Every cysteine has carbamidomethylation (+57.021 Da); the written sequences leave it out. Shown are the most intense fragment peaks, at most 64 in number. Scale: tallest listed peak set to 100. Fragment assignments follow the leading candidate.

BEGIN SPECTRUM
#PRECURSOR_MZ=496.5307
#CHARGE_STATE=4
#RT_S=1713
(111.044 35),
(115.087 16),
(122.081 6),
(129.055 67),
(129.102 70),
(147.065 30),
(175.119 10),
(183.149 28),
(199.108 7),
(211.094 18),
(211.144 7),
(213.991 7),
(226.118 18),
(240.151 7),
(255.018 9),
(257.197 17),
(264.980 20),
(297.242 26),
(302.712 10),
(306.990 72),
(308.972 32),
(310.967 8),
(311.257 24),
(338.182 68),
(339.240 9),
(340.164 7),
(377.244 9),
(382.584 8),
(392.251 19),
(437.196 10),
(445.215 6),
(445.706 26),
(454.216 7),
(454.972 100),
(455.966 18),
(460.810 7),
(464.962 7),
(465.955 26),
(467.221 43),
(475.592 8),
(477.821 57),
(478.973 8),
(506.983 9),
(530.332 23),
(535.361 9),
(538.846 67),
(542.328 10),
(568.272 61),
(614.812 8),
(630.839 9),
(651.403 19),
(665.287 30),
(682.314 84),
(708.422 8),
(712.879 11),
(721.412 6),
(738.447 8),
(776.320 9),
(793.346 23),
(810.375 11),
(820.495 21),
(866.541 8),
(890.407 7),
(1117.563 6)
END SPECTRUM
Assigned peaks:
y1: 175.12
y2: 338.18
y3: 467.22
y4: 568.27
y5: 682.31
y6: 810.38
y7++: 454.22
y9: 1117.56
b2: 257.20
b2++: 129.10
b5: 542.33
b7: 738.45
b8: 866.54
b10++: 538.85
b12++: 651.40
b13++: 708.42
y5-NH3: 665.29
y6-NH3: 793.35
y7-NH3: 890.41
y7-H2O++: 445.22
y7-NH3++: 445.71
y12-NH3++: 712.88
b10-NH3++: 530.33
int. PI-CO: 183.15
int. PT: 199.11
int. PI: 211.14
int. PQ: 226.12
int. KPI: 339.24
int. PQN: 340.16
int. PVKPI: 535.36
Proposed peptide: KKPTSPVKPIPQNTEYR
ID confidence: almost certain, 99%
Elemental formula: C89H147N25O26 | Mass error: -0.6 ppm | Explained intensity: 50% | Backbone bonds with an ion: 11 of 16 | Source protein: Adenomatous polyposis coli protein (APC, P25054) | Protein positions: 1770-1786 | Protein's organism: Homo sapiens

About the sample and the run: Biological source: Homo sapiens. Proteins were digested with trypsin. Fragmented by HCD.